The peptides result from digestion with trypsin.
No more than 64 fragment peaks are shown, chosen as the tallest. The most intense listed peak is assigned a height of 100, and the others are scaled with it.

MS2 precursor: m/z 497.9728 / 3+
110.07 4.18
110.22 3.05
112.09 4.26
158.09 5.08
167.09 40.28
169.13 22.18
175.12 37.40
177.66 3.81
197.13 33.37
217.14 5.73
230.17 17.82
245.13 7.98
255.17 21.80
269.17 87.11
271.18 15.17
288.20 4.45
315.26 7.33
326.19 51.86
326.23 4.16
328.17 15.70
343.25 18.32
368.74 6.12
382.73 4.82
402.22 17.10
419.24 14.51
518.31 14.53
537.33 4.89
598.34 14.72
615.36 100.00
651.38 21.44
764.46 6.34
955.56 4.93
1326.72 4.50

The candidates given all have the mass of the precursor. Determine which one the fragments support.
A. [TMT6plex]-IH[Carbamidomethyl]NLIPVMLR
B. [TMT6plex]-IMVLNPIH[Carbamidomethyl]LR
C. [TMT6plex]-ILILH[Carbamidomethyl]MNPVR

It's A: [TMT6plex]-IH[Carbamidomethyl]NLIPVMLR. b and y ions matched: 12 for A, 3 for B and 2 for C.

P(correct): 0.90
What each peak is:
- 110.07: immonium H
- 112.09: immonium R-NH3
- 158.09: y1-NH3
- 169.13: int(PV-CO)
- 175.12: y1
- 197.13: int(PV)
- 217.14: int(ML-CO)
- 230.17: whole tag
- 245.13: int(ML)
- 269.17: b2 2+
- 271.18: y2-NH3
- 288.20: y2
- 315.26: a1
- 326.19: b3 2+
- 328.17: int(PVM)
- 343.25: b1
- 382.73: b4 2+
- 402.22: y3-NH3
- 419.24: y3
- 518.31: y4
- 537.33: b2
- 598.34: y5-NH3
- 615.36: y5
- 651.38: b3
- 764.46: b4